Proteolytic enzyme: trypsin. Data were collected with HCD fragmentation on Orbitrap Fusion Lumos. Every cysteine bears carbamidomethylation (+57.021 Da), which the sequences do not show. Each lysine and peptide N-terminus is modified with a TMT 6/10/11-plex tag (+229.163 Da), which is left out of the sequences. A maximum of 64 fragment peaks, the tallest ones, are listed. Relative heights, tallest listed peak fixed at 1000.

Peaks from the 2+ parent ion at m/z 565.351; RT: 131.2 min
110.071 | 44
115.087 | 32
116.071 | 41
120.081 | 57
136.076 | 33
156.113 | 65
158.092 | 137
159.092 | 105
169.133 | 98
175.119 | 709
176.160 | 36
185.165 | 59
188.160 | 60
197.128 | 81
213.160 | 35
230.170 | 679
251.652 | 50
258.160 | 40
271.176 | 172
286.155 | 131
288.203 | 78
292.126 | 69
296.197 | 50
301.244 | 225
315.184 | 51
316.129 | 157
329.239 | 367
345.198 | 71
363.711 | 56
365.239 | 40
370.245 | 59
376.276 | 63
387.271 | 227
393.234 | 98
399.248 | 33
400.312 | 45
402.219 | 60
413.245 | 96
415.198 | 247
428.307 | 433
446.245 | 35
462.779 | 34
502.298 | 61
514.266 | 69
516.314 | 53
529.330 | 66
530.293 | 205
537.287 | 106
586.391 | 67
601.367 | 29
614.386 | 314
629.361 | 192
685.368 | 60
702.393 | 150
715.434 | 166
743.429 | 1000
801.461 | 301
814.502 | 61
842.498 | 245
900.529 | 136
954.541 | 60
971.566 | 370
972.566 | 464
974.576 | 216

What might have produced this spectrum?
1. VVWEVLR, 99%

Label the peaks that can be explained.
* 743.429 = b4
* 175.119 = y1
* 230.170 = cleaved tag
* 428.307 = b2
* 329.239 = b1
* 614.386 = b3
* 801.461 = y6
* 415.198 = int. VWE
* 842.498 = b5
* 387.271 = y3
* 301.244 = a1
* 271.176 = y2-NH3
* 715.434 = a4
* 316.129 = int. WE
* 702.393 = y5
* 158.092 = y1-NH3
* 286.155 = int. VW
* 159.092 = imm. W
* 288.203 = y2
* 514.266 = int. VWEV
* 586.391 = a3
* 814.502 = a5
* 685.368 = y5-NH3
* 370.245 = y3-NH3
* 185.165 = int. VL-CO
* 516.314 = y4
* 400.312 = a2
* 258.160 = int. VW-CO
* 213.160 = int. VL